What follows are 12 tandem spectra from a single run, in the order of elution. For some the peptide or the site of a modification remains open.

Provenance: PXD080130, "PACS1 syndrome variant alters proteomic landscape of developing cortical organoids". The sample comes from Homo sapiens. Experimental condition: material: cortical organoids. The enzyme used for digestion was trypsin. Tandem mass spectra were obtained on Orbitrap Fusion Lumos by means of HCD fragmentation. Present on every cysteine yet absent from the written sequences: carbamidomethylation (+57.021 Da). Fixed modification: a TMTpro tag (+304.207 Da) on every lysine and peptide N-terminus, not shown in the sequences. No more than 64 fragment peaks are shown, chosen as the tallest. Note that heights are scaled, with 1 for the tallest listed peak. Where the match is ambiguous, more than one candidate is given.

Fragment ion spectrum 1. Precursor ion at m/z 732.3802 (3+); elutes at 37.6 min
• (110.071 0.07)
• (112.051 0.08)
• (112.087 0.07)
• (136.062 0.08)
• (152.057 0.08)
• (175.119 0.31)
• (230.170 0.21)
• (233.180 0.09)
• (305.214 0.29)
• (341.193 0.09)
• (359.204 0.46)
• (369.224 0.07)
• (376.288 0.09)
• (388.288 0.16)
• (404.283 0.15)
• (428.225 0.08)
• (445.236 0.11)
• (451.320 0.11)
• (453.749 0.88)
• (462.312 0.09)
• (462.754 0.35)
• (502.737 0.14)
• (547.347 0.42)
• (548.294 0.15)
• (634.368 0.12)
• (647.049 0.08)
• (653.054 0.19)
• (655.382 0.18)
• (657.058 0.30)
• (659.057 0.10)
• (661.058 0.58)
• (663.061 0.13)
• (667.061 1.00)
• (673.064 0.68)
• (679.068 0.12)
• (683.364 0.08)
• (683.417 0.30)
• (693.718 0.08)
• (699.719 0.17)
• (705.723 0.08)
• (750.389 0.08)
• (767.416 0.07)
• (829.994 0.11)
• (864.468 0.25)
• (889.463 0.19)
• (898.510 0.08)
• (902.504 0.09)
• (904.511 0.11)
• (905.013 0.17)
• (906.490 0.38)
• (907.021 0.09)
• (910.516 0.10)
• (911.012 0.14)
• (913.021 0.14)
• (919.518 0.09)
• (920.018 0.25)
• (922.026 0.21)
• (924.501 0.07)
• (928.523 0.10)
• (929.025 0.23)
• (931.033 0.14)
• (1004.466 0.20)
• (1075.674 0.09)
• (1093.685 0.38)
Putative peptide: VKSST(ph)PPRQS(ph)PSR (very likely)
From protein: Serine/arginine repetitive matrix protein 2 (SRRM2, Q9UQ35)
Assigned peaks:
- 175.119: y_1 +R
- 359.204: y_3 +PS
- 1004.466: y_8
- 502.737: y_8^2
- 404.283: b_1 +V
- 462.312: b_3^2 +KS
- 341.193: y_3-18
- 428.225: y_4-98
- 906.490: y_8-98
- 453.749: y_8-98^2
- 1093.685: b_5-98
- 547.347: b_5-98^2
- 376.288: a_1
- 699.719: prec-98^3
- 112.087: imm. R-17
- 305.214: cleaved tag

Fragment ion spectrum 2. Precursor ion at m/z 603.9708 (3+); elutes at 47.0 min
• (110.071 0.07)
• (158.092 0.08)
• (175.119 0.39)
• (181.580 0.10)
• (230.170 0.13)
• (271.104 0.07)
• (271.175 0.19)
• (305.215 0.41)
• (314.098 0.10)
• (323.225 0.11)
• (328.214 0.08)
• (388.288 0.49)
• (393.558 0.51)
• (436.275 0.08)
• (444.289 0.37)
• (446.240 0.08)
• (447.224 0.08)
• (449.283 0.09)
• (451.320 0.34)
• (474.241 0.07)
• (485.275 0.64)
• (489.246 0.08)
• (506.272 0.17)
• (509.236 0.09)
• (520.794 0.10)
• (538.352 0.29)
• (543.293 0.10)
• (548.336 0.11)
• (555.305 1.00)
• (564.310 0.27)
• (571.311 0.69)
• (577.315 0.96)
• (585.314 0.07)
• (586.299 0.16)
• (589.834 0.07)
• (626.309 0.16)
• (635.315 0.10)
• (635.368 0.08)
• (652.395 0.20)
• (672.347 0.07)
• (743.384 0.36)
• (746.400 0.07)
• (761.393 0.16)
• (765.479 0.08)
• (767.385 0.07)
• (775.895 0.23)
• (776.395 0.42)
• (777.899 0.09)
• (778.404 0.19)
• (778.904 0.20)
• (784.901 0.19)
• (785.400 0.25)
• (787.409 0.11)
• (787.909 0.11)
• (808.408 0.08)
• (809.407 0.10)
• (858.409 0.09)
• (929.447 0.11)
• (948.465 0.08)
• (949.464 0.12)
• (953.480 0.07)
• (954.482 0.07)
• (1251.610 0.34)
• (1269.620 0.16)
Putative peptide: RPPQADAS(ph)PPYAR (near certain)
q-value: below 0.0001 | From protein: Zinc finger protein 219 (ZNF219, Q9P2Y4)
Assigned peaks:
- 175.119: y_1 +R
- 506.272: y_4 +PYA
- 328.214: b_3^2 +RPP
- 485.275: b_6^2 +QAD
- 520.794: b_7^2 +A
- 158.092: y_1-17
- 489.246: y_4-17
- 586.299: y_5-17
- 672.347: y_6-98
- 743.384: y_7-98
- 858.409: y_8-98
- 929.447: y_9-98
- 1251.610: y_12-98
- 626.309: y_12-98^2
- 271.175: b_2-17^2
- 555.305: b_8-98^2
- 571.311: prec-98^3
- 509.236: PPQAD internal
- 305.215: cleaved tag

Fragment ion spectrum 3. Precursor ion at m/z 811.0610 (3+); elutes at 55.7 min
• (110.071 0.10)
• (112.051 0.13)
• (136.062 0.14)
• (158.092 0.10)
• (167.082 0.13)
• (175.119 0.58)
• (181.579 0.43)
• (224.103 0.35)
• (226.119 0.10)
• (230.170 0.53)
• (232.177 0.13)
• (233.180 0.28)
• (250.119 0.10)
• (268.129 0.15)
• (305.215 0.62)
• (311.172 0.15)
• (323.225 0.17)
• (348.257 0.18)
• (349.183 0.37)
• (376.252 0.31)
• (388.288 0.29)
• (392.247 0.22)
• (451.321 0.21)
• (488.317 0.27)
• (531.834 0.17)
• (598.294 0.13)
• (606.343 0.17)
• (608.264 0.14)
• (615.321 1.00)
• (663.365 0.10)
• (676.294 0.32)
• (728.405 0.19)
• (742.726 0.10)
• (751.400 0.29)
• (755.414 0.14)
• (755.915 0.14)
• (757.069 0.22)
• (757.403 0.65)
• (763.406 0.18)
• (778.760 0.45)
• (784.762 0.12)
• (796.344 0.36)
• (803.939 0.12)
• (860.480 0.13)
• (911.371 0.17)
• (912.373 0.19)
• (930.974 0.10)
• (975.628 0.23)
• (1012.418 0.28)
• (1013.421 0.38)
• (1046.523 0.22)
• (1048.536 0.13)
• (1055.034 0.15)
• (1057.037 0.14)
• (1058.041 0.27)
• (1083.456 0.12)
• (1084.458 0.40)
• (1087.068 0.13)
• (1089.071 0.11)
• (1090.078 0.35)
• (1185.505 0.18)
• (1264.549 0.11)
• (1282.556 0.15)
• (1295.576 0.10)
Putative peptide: ST(ph)SM(ox)DSGSSESPASLKR (toss-up); alternatively STS(ph)M(ox)DSGSSESPASLKR (toss-up)
These differ only in where the modification sits.
From protein: Intersectin-1 (ITSN1, Q15811)
Assigned peaks (first sequence):
- 175.119: y_1 +R
- 975.628: y_6
- 488.317: y_6^2
- 531.834: y_7^2 +S
- 755.414: y_12^2
- 392.247: b_1 +S
- 158.092: y_1-17
- 305.215: cleaved tag
- 755.915: y_12^2 13C

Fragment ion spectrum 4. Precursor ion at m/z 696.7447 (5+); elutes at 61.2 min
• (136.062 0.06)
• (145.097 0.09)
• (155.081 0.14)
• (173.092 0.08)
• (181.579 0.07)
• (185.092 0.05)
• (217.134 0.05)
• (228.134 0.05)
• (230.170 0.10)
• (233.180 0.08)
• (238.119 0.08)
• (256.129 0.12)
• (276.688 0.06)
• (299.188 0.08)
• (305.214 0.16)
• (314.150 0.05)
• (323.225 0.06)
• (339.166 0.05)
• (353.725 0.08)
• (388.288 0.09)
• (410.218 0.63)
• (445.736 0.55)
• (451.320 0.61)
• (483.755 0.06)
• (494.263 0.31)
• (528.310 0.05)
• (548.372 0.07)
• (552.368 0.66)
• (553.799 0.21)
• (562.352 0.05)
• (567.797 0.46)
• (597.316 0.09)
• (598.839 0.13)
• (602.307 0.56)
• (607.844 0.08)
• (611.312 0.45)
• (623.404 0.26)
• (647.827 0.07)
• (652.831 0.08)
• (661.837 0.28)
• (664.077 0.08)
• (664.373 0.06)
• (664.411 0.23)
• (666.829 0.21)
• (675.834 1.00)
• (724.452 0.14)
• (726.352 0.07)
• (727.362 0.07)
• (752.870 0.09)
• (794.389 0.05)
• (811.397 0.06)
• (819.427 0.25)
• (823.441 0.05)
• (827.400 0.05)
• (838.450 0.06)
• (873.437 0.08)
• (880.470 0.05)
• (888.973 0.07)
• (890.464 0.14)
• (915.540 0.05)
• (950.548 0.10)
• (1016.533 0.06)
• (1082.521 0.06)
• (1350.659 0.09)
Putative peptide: RGEGDAPFSEPGTTSTQRPSS(ph)PETATK (toss-up); alternatively RGEGDAPFSEPGTTS(ph)TQRPSSPETATK (long shot); alternatively RGEGDAPFSEPGTTST(ph)QRPSSPETATK (long shot); alternatively RGEGDAPFSEPGTTSTQRPS(ph)SPETATK (long shot)
These differ only in where the modification sits.
From protein: Serine/arginine repetitive matrix protein 2 (SRRM2, Q9UQ35)
Assigned peaks (first sequence):
- 451.320: y_1 +K
- 552.368: y_2 +T
- 276.688: y_2^2
- 623.404: y_3 +A
- 724.452: y_4 +T
- 950.548: y_6 +PE
- 819.427: b_5
- 410.218: b_5^2
- 890.464: b_6 +A
- 445.736: b_6^2
- 494.263: b_7^2 +P
- 567.797: b_8^2 +F
- 611.312: b_9^2 +S
- 1350.659: b_10 +E
- 675.834: b_10^2
- 752.870: b_12^2 +PG
- 353.725: y_4-18^2
- 553.799: y_8-98^2
- 838.450: y_13-98^2
- 888.973: y_14-98^2
- 1016.533: y_17-98^2
- 873.437: b_6-17
- 602.307: b_9-18^2
- 666.829: b_10-18^2
- 794.389: b_13-18^2
- 145.097: TA-28 internal
- 155.081: PG internal
- 173.092: TA internal
- 185.092: PS internal
- 238.119: PGT-18 internal
- 256.129: PGT internal
- 305.214: cleaved tag

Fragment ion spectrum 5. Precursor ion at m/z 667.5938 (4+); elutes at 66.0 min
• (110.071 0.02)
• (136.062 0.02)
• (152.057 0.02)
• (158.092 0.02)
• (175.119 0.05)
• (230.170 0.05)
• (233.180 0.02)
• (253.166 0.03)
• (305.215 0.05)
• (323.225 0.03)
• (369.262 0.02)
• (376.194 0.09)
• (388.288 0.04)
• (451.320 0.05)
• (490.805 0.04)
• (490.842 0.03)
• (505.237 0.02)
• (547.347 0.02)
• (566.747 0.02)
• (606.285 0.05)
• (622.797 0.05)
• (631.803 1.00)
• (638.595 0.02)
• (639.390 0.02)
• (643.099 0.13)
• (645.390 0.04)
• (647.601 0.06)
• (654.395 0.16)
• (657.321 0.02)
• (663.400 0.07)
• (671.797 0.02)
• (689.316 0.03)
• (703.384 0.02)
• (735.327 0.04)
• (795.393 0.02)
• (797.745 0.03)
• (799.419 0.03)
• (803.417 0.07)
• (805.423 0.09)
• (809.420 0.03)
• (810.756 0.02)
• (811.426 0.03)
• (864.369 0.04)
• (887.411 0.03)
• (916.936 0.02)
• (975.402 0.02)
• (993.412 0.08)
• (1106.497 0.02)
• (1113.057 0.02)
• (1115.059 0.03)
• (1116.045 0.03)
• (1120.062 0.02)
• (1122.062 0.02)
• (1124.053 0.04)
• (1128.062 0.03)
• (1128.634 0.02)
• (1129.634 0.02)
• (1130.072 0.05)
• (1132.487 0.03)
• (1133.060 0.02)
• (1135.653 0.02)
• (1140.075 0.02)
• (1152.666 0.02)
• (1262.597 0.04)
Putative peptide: KSSS(ph)LVDIREEETEGGSR (long shot); alternatively KS(ph)SSLVDIREEETEGGSR (long shot); alternatively KSS(ph)SLVDIREEETEGGSR (long shot)
These differ only in where the modification sits.
From protein: Alsin (ALS2, Q96Q42)
Assigned peaks (first sequence):
- 175.119: y_1 +R
- 376.194: y_4 +GGS
- 505.237: y_5 +E
- 606.285: y_6 +T
- 735.327: y_7 +E
- 864.369: y_8 +E
- 993.412: y_9 +E
- 1262.597: y_11 +IR
- 631.803: y_11^2
- 689.316: y_12^2 +D
- 795.393: y_14^2 +LV
- 369.262: b_1^2 +K
- 703.384: b_7^2
- 158.092: y_1-17
- 975.402: y_9-18
- 1132.487: y_10-17
- 566.747: y_10-17^2
- 622.797: y_11-18^2
- 916.936: y_17-98^2
- 490.805: b_4-98^2
- 547.347: b_5-98^2
- 654.395: b_7-98^2
- 643.099: prec-98^4
- 305.215: cleaved tag

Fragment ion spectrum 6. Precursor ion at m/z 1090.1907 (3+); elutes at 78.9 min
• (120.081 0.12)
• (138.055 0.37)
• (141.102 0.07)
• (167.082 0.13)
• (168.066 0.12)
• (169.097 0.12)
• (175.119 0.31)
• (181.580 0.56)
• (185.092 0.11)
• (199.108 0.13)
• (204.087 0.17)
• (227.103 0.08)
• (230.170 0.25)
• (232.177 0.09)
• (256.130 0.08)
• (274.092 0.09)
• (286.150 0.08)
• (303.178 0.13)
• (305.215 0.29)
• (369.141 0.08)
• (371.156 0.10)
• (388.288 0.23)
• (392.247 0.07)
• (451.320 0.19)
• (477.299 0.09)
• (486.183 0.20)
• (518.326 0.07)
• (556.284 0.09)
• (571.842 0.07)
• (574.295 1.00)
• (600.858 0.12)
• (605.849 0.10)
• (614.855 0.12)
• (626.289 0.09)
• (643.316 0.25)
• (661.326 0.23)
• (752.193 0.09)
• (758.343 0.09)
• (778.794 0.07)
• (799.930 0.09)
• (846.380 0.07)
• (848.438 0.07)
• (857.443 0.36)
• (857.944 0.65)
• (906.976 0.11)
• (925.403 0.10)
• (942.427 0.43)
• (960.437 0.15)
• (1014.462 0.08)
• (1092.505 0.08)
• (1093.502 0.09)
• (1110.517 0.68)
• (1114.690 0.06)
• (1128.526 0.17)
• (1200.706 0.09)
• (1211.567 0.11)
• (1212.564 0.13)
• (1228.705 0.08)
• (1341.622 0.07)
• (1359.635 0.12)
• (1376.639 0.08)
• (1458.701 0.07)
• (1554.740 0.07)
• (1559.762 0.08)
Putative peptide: SKETSSPGTDDVFT(ph)PAPSDSPSSQR (toss-up); alternatively SKETSSPGTDDVFTPAPSDS(ph)PSSQR (long shot); alternatively SKETSSPGTDDVFTPAPS(ph)DSPSSQR (long shot)
These differ only in where the modification sits.
From protein: Sodium/hydrogen exchanger 1 (SLC9A1, P19634)
Assigned peaks (first sequence):
- 175.119: y_1 +R
- 303.178: y_2 +Q
- 574.295: y_5 +PSS
- 661.326: y_6 +S
- 960.437: y_9 +PSD
- 1128.526: y_11 +PA
- 392.247: b_1 +S
- 477.299: b_3^2 +KE
- 1228.705: b_6 +TSS
- 614.855: b_6^2
- 799.930: b_10^2
- 857.443: b_11^2 +D
- 906.976: b_12^2 +V
- 286.150: y_2-17
- 556.284: y_5-18
- 643.316: y_6-18
- 758.343: y_7-18
- 942.427: y_9-18
- 1110.517: y_11-18
- 1211.567: y_12-98
- 605.849: b_6-18^2
- 848.438: b_11-18^2
- 1200.706: a_6
- 141.102: PA-28 internal
- 167.082: SP-18 internal
- 169.097: PA internal
- 185.092: SP internal
- 256.130: PGT internal
- 371.156: PGTD internal
- 486.183: PGTDD internal
- 120.081: imm. F
- 305.215: cleaved tag
- 857.944: b_11^2 13C
- 1212.564: y_12-98 13C

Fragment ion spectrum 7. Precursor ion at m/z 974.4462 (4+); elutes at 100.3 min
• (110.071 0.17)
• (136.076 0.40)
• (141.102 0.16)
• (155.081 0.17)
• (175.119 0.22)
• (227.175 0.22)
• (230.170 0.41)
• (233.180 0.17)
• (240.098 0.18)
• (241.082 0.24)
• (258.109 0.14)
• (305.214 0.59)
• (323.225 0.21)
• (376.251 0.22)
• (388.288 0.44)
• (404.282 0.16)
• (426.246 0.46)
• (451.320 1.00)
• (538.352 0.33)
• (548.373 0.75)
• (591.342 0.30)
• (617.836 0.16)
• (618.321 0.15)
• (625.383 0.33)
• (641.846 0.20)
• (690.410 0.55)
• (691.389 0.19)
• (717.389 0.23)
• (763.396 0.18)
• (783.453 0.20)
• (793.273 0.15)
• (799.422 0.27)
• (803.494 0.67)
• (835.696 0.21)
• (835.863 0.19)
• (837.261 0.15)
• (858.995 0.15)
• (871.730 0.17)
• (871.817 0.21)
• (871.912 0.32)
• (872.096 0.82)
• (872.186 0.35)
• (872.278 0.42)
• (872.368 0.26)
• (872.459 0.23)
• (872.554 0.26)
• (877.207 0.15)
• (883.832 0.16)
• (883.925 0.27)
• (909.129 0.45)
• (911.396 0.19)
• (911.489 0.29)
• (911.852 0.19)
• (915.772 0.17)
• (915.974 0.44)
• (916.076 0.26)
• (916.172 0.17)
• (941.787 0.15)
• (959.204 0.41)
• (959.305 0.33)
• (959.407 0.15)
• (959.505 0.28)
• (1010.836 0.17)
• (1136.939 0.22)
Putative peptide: AQSVLY(ph)QSDLDESESCTAEDGATSRPLSSPPGR (toss-up)
Assigned peaks:
- 175.119: y_1 +R
- 426.246: y_4 +PPG
- 641.846: y_13^2
- 376.251: b_1 +A
- 591.342: b_3 +QS
- 690.410: b_4 +V
- 803.494: b_5 +L
- 136.076: imm. Y
- 305.214: cleaved tag

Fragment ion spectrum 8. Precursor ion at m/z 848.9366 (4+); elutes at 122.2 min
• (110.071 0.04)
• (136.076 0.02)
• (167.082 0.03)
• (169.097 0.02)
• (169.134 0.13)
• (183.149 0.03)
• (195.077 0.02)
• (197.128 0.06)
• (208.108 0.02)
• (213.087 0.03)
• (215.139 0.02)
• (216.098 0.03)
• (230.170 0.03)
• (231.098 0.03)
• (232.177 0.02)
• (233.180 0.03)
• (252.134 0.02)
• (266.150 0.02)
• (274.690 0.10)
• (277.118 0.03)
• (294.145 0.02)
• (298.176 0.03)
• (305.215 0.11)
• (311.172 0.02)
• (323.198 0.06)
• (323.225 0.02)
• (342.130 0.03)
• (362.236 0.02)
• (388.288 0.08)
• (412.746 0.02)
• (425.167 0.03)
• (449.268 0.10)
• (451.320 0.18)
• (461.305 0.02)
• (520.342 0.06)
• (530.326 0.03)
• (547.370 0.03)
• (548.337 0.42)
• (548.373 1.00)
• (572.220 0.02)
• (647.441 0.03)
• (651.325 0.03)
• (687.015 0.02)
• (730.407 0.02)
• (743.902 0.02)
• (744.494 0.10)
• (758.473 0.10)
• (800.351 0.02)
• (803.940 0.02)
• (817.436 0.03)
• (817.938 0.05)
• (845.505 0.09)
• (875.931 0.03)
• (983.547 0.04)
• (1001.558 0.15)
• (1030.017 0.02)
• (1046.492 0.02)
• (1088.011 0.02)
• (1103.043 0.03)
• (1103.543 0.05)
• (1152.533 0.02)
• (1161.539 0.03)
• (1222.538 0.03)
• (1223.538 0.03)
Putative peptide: GSVPLSSS(ph)PPATHFPDETEITNPVPK (toss-up); alternatively GSVPLSS(ph)SPPATHFPDETEITNPVPK (long shot); alternatively GSVPLSSSPPATHFPDETEIT(ph)NPVPK (long shot); alternatively GSVPLSSSPPATHFPDET(ph)EITNPVPK (long shot)
These differ only in where the modification sits.
From protein: DNA topoisomerase 2-alpha (TOP2A, P11388)
Assigned peaks (first sequence):
- 451.320: y_1 +K
- 548.373: y_2 +P
- 274.690: y_2^2
- 647.441: y_3 +V
- 744.494: y_4 +P
- 362.236: b_1 +G
- 449.268: b_2 +S
- 548.337: b_3 +V
- 758.473: b_5 +PL
- 845.505: b_6 +S
- 530.326: b_3-18
- 1001.558: b_8-98
- 520.342: a_3
- 169.097: PA internal
- 169.134: VP-28 internal
- 197.128: VP internal
- 213.087: PD internal
- 215.139: IT internal
- 216.098: TN internal
- 231.098: ET internal
- 266.150: PPA internal
- 298.176: PLS internal
- 311.172: NPV internal
- 342.130: PDE internal
- 572.220: PDETE internal
- 651.325: PPATHF internal
- 110.071: imm. H
- 305.215: cleaved tag

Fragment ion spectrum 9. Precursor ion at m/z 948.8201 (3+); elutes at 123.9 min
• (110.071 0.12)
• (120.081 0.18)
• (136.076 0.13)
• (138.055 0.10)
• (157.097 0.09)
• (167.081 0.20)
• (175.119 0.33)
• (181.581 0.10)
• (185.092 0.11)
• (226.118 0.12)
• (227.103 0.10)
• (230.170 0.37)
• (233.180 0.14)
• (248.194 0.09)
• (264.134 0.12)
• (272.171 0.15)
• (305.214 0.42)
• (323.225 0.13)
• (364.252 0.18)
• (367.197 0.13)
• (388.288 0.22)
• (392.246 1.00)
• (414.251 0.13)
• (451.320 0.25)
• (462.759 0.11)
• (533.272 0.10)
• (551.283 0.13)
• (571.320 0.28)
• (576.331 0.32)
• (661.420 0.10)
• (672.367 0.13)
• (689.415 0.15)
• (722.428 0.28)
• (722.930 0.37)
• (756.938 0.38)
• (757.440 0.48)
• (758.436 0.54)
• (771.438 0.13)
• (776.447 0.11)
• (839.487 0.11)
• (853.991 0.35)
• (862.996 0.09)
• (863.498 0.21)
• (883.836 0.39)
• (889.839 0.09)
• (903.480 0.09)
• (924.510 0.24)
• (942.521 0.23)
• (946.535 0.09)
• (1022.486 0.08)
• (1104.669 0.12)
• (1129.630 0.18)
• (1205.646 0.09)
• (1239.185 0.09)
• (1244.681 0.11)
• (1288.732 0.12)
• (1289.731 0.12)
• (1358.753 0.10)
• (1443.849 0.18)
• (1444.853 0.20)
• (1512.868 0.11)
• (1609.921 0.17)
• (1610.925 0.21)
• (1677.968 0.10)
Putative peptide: SPSLSPS(ph)PPS(ph)PLEKTPLGER (likely); alternatively SPSLS(ph)PSPPS(ph)PLEKTPLGER (long shot)
These differ only in where the modification sits.
From protein: Microtubule-associated protein 1B (MAP1B, P46821)
Assigned peaks (first sequence):
- 175.119: y_1 +R
- 571.320: y_5
- 672.367: y_6 +T
- 1104.669: y_7 +K
- 1443.849: y_10 +PLE
- 722.428: y_10^2
- 392.246: b_1 +S
- 576.331: b_3 +PS
- 689.415: b_4 +L
- 776.447: b_5 +S
- 1512.868: y_11-98
- 756.938: y_11-98^2
- 1609.921: y_12-98
- 853.991: y_13-98^2
- 758.436: b_5-18
- 942.521: b_7-98
- 1022.486: b_7-18
- 364.252: a_1
- 661.420: a_4
- 305.214: cleaved tag
- 722.930: y_10^2 13C
- 757.440: y_11-98^2 13C
- 1444.853: y_10 13C
- 1610.925: y_12-98 13C

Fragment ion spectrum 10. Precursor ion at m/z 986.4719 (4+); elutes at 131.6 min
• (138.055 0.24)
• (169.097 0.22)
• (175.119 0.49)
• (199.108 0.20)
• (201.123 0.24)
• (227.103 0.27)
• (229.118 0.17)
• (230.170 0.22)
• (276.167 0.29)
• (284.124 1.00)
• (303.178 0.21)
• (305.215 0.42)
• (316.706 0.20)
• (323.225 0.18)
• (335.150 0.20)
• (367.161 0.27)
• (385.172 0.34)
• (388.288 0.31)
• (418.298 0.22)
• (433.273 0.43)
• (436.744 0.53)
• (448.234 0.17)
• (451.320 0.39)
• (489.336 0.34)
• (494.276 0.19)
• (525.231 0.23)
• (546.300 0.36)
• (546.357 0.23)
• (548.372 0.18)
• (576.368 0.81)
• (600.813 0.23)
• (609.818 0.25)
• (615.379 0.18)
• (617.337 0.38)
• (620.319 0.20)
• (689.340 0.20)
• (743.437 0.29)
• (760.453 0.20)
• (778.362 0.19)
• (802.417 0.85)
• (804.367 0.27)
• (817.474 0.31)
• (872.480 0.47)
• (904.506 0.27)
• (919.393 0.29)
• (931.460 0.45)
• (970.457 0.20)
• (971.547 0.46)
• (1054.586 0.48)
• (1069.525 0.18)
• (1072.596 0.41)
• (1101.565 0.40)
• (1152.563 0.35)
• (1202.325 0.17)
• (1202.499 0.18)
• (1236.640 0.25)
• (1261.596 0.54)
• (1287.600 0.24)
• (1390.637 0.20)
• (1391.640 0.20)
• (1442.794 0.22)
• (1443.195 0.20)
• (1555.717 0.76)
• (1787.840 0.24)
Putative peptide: LASPSGSTSSGLEVVAPEGTSAPGGGPGTLDDS(ph)ATICR (very likely)
From protein: Transcription intermediary factor 1-beta (TRIM28, Q13263)
Assigned peaks:
- 175.119: y_1 +R
- 335.150: y_2 +C
- 448.234: y_3 +I
- 620.319: y_5 +AT
- 418.298: b_1 +L
- 489.336: b_2 +A
- 576.368: b_3 +S
- 760.453: b_5 +PS
- 817.474: b_6 +G
- 904.506: b_7 +S
- 1236.640: b_11
- 689.340: y_6-98
- 804.367: y_7-98
- 919.393: y_8-98
- 1287.600: y_12-98
- 1555.717: y_16-98
- 778.362: y_16-98^2
- 548.372: a_3
- 284.124: PEG internal
- 385.172: PEGT internal
- 305.215: cleaved tag

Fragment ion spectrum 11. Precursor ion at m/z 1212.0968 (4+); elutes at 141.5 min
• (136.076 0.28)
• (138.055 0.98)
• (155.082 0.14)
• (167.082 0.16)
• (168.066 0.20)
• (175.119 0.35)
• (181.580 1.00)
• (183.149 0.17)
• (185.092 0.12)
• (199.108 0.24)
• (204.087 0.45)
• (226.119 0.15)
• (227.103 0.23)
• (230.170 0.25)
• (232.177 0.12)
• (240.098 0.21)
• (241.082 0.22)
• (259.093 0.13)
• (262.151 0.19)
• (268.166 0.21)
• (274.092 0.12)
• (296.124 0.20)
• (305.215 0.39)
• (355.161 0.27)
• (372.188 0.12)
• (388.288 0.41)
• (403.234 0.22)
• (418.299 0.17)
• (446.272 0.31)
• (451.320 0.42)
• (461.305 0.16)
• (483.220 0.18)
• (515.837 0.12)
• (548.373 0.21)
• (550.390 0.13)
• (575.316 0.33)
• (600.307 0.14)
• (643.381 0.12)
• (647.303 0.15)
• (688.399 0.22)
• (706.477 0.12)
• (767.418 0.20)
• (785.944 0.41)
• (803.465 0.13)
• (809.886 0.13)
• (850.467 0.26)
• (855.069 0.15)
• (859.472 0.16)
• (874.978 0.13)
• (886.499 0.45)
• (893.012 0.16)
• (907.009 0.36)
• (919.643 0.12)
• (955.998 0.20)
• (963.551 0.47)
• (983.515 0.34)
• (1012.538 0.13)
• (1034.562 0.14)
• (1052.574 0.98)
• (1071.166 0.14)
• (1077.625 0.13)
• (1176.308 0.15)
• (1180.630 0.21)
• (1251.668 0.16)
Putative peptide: GVHKEGS(ph)LGDELLPLGYSEPEQQEGASAGAPS(ph)PTLELASR (very likely)
From protein: BTB/POZ domain-containing protein KCTD12 (KCTD12, Q96CX2)
Assigned peaks:
- 175.119: y_1 +R
- 262.151: y_2 +S
- 446.272: y_4 +LA
- 575.316: y_5 +E
- 688.399: y_6 +L
- 886.499: y_8 +PT
- 461.305: b_2 +GV
- 515.837: b_4^2 +HK
- 955.998: b_12^2
- 1012.538: b_13^2 +L
- 1052.574: y_10-98
- 1180.630: y_12-98
- 1251.668: y_13-98
- 643.381: b_7-98^2
- 785.944: b_10-98^2
- 850.467: b_11-98^2
- 907.009: b_12-98^2
- 963.551: b_13-98^2
- 226.119: GAP internal
- 268.166: PLG internal
- 355.161: PEQ internal
- 483.220: PEQQ internal
- 647.303: PLGYSE internal
- 136.076: imm. Y
- 305.215: cleaved tag

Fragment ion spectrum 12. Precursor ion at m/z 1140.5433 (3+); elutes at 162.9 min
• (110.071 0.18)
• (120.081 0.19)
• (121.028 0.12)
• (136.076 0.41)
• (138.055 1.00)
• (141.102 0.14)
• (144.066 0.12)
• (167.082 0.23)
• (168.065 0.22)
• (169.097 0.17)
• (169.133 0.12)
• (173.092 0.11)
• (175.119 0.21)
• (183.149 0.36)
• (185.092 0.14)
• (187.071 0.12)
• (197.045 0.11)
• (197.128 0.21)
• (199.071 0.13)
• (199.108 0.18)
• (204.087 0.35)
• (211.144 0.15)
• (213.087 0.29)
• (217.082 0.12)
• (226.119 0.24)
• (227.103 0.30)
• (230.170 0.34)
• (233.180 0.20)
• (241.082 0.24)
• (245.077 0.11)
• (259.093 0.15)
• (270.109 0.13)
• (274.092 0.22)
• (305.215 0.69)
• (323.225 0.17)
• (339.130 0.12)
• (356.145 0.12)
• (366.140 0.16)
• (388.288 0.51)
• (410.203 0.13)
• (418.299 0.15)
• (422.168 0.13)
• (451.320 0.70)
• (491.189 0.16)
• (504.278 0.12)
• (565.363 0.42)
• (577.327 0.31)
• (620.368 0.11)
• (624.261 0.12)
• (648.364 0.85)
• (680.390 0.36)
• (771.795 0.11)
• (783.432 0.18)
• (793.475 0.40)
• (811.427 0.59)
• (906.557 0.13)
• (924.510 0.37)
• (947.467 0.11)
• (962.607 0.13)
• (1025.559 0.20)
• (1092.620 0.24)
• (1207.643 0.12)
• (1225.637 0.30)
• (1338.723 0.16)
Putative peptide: TGNAYLTAELST(ph)PDGS(ph)VADGEILDNK (toss-up); alternatively TGNAYLTAELS(ph)T(ph)PDGSVADGEILDNK (toss-up); alternatively TGNAYLTAELS(ph)TPDGS(ph)VADGEILDNK (long shot)
These differ only in where the modification sits.
From protein: Tripartite motif-containing protein 2 (TRIM2, Q9C040)
Assigned peaks (first sequence):
- 451.320: y_1 +K
- 565.363: y_2 +N
- 680.390: y_3 +D
- 793.475: y_4 +L
- 906.557: y_5 +I
- 1092.620: y_7 +GE
- 1207.643: y_8 +D
- 577.327: b_3 +TGN
- 648.364: b_4 +A
- 811.427: b_5 +Y
- 924.510: b_6 +L
- 1025.559: b_7 +T
- 1225.637: b_9 +AE
- 1338.723: b_10 +L
- 620.368: a_4
- 783.432: a_5
- 270.109: PDG internal
- 136.076: imm. Y
- 305.215: cleaved tag